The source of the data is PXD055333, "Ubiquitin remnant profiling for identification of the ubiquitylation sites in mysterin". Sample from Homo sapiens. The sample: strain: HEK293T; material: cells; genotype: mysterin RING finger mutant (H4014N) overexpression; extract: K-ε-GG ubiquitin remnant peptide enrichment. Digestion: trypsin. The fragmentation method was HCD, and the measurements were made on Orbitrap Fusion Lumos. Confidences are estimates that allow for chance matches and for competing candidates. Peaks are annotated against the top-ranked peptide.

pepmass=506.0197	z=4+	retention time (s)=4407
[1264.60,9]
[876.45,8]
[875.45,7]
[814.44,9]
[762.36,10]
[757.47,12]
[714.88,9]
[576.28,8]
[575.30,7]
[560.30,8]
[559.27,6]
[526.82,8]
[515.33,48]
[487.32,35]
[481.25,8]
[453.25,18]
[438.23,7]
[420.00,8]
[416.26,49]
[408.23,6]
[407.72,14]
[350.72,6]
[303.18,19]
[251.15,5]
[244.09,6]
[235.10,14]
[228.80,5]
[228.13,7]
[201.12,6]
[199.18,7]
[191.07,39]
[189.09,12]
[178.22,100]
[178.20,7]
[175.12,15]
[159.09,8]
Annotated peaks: y1 +R = 175.12 | y2 +Q = 303.18 | y3 +I = 416.26 | y4 +V = 515.33 | y5 +K(gg) = 757.47 | y10^2 = 714.88 | y12^3 +LH = 560.30 | b2 +QD = 244.09 | b10 = 1264.60 | b4-H2O = 438.23 | b5-H2O = 575.30 | b5-NH3 = 576.28 | b6-NH3 = 762.36 | b7-NH3 = 875.45 | b9-H2O^2 = 559.27 | LN internal = 228.13 | LH internal = 251.15 | imm W = 159.09
Peptide call: QDVLHWLNEEK(gg)VIQR, 0.99
Formula: C89H141N27O27; Cleavages seen: 8 of 14; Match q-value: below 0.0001; Precursor neutral mass: 2020.050 Da